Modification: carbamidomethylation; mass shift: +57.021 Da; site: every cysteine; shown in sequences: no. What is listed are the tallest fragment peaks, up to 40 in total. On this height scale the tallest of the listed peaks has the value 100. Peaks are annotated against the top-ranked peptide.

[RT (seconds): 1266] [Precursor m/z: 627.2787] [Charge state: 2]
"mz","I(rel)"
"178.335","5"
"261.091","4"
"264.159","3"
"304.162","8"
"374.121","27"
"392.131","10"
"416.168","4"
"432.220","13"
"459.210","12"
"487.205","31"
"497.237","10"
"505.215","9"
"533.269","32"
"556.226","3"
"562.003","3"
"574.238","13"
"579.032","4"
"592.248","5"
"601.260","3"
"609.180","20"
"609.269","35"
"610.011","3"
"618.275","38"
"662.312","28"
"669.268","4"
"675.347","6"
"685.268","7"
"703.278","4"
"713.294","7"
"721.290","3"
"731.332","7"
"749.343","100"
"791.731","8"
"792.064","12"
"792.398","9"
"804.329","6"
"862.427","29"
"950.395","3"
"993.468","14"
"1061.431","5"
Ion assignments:
b2 261.091
y2 304.162
b3-18 374.121
b3 392.131
y3 432.220
b4-18 487.205
y8^2 497.237
b4 505.215
y4 533.269
b5-18 574.238
b5 592.248
p-18^2 618.275
y5 662.312
b6-18 703.278
b6 721.290
y6-18 731.332
y6 749.343
b7-18 804.329
y7 862.427
b8 950.395
y8 993.468
b9-18 1061.431
Suggested sequence: EMMLSETQER
Chance of being right: 99%
Monoisotopic mass: 1252.5428 Da
Matched intensity: 73%
Protein match: Phosphoribosylformylglycinamidine synthase subunit PurL (purL, P65900)
Position in protein: 312-321
Species: Staphylococcus aureus
Termini: one end was not made by the enzyme

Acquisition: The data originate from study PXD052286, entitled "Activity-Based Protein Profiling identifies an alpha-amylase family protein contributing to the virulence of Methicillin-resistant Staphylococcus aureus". organism=Staphylococcus aureus. Recorded for this sample: strain: USA300 JE2; material: cells; medium: tryptic soy agar with 100 mM MgCl2; time: 24 h growth; extract: streptavidin enrichment of probe-labelled proteins. The proteins underwent trypsin digestion. MS instrument: LTQ Orbitrap | fragmentation: CID.